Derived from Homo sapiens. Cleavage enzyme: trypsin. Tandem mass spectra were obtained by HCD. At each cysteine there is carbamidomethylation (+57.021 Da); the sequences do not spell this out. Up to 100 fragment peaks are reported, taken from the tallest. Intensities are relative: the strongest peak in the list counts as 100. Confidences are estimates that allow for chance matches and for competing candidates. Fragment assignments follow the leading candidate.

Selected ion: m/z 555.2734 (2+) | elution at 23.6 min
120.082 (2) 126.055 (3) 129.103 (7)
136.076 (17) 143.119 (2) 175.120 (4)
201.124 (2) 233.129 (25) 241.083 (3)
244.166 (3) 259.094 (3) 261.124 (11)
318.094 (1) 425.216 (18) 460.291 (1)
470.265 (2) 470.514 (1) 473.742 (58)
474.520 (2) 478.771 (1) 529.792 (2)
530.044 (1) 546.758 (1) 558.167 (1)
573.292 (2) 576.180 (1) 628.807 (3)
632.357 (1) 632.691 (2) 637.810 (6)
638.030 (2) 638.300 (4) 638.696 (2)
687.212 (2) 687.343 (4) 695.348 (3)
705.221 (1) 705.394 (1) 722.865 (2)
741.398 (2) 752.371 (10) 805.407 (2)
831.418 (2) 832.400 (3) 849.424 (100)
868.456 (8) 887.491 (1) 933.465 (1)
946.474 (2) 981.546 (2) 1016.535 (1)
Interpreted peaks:
175.120,y1 +R
695.348,y6
752.371,y7 +G
849.424,y8 +P
425.216,y8^2+
946.474,y9 +P
473.742,y9^2+
261.124,b2 +YP
831.418,y8-H2O
832.400,y8-NH3
233.129,a2
546.758,precursor-NH3^2+
120.082,Imm-F
136.076,Imm-Y
Call: YPPGSSQAFR
ID confidence: 0.99
Competing matches: none found
Mods: none
Molecular formula: C50H72N14O15
Monoisotopic mass: 1108.5302 Da
Precursor mass error: +1.9 ppm
Cleavages seen: 5 of 9
Organism: Homo sapiens
Measured neutral mass: 1108.532 Da
Order taken from the database: S5-F9